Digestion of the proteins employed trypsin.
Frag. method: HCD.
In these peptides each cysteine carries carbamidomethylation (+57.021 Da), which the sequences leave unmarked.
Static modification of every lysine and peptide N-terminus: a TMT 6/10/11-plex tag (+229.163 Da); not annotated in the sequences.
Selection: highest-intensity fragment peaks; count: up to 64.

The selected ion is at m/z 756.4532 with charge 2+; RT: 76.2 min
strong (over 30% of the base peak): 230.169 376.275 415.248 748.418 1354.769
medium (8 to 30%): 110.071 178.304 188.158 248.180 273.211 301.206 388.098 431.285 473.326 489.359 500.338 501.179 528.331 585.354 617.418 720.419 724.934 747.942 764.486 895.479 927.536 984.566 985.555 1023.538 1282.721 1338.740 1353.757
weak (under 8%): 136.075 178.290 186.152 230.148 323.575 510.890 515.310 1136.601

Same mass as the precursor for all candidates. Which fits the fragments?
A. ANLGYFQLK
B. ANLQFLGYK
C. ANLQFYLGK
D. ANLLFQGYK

Selected: A, ANLGYFQLK. Compare the matched b and y ions: 13 for A, 5 for B, 5 for C and 5 for D.

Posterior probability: 0.99
Marked peaks: 136.075 Imm-Y, 230.169 tag ion, 273.211 a1, 301.206 b1, 376.275 y1, 415.248 b2, 489.359 y2, 500.338 a3, 528.331 b3, 585.354 b4, 617.418 y3, 720.419 a5, 747.942 precursor-NH3++, 748.418 b5, 764.486 y4, 895.479 b6, 927.536 y5, 984.566 y6, 1023.538 b7